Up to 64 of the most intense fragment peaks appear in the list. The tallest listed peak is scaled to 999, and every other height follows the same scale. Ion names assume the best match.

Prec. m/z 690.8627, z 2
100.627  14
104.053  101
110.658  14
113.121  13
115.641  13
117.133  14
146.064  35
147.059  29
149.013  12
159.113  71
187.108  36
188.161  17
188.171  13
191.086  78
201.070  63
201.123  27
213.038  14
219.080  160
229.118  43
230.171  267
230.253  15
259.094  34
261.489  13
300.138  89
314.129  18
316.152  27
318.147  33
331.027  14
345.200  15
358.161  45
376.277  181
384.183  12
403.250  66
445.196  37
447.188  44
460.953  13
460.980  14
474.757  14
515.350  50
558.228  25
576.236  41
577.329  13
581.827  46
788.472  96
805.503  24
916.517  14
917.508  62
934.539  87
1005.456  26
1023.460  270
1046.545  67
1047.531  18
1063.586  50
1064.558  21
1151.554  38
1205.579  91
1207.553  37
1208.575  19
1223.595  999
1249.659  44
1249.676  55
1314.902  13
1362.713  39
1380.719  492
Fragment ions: y1 376.277, y4 805.503, y4^2+ 403.250, y5 934.539, y6 1063.586, y7^2+ 581.827, y8 1249.676, b2 219.080, b3 318.147, b4 447.188, b5 576.236, b8 1005.456, y2-17 515.350, y4-17 788.472, y5-18 916.517, y5-17 917.508, y6-17 1046.545, b2-18 201.070, b3-18 300.138, b5-18 558.228, a2 191.086, parent 1380.719, int(SVE) 316.152, int(VEE) 358.161, int(SVEE) 445.196, imm(M) 104.053, intact tag 230.171
Candidates:
1. MSVEEVC[+71.0371]RK[+229.1629] (0.99)
Formula: C54[13C]4H102N15[15N]O18S2
Calculated mass: 1379.7104 Da
Error: +0.3 ppm
Share of listed intensity explained: 52%
Bond coverage: 6 of 8
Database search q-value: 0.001
Protein: Sodium/potassium-transporting ATPase subunit alpha-3 (Atp1a3, Q6PIC6)
Protein positions: 36-44
Protein's organism: Mus musculus
Observed mass: 1379.711 Da

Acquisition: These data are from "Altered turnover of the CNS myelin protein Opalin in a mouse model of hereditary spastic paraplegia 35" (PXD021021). This one is from Mus musculus. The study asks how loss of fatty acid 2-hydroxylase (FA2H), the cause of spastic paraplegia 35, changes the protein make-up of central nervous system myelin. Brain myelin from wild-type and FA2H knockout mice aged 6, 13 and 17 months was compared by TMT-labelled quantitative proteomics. Sample conditions: material: brain myelin; mixed conditions: wild type and FA2H knockout at 6, 13 and 17 months. enzyme=trypsin. Which instrument? LTQ Orbitrap Velos. Multiply charged fragments may be listed at their singly charged m/z, since the data were charge-deconvoluted.